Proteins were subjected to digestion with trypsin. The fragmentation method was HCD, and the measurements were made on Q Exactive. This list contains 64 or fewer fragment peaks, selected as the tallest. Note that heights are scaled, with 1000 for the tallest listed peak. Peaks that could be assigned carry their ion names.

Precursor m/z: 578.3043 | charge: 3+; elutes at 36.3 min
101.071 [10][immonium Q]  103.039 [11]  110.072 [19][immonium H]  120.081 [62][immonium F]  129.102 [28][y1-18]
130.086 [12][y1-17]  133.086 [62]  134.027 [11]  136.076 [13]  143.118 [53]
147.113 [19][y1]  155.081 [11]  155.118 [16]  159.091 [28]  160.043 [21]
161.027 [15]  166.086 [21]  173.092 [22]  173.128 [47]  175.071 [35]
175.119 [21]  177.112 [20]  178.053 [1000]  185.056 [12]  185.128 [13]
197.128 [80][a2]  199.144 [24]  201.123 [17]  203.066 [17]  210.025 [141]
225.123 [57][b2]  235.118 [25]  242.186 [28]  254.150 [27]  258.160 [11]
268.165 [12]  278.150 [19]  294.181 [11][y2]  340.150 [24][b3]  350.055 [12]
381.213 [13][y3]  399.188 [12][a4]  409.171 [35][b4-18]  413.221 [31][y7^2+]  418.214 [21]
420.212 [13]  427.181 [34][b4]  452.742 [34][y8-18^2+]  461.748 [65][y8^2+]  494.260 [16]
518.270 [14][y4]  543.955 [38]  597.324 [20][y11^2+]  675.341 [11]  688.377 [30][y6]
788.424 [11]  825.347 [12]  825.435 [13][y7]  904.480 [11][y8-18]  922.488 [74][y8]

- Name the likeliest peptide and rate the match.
  (-17.03)-QLDSIATVPHGIHSFK, probability 99%

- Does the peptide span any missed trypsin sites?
  There are none.